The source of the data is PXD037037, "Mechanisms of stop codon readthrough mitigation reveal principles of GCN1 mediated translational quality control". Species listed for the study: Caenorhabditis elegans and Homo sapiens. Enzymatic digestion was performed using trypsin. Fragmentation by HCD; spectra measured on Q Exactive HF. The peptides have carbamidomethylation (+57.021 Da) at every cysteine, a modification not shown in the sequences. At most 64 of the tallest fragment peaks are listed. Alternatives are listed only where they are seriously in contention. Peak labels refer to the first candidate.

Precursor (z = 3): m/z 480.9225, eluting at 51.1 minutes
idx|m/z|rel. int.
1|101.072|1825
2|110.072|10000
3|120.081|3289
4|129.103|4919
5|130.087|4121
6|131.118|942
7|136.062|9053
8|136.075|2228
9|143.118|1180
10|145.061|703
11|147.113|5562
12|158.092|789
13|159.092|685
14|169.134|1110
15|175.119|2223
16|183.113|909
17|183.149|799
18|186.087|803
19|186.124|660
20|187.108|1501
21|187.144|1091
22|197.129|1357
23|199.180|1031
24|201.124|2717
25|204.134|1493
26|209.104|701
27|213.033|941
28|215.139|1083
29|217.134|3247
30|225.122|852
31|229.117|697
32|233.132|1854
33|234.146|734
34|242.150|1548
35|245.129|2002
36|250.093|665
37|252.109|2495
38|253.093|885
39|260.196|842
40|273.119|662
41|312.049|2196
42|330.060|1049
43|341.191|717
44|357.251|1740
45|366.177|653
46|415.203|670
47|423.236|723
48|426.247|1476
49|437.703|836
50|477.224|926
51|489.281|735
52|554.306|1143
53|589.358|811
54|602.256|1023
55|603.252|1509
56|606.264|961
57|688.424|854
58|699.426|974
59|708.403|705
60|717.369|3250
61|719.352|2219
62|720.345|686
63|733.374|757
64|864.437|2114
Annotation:
imm H: 110.072
y1-H2O: 129.103
y1-NH3: 130.087
y1: 147.113
imm W: 159.092
y2-H2O: 186.124
y2-NH3: 187.108
a2: 201.124
y2: 204.134
b2: 229.117
y3: 341.191
b3: 366.177
b7++: 437.703
Call: LDHWAHNLLHGK, 0.99
Formula: C66H97N21O16
Precursor error: +2.4 ppm
Share of listed intensity explained: 32%
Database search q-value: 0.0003
From protein: carnitine O-palmitoyltransferase (cpt-1, Q9U2F2)
Residues: 437-448
Taxon: Caenorhabditis elegans
Neutral mass: 1439.746 Da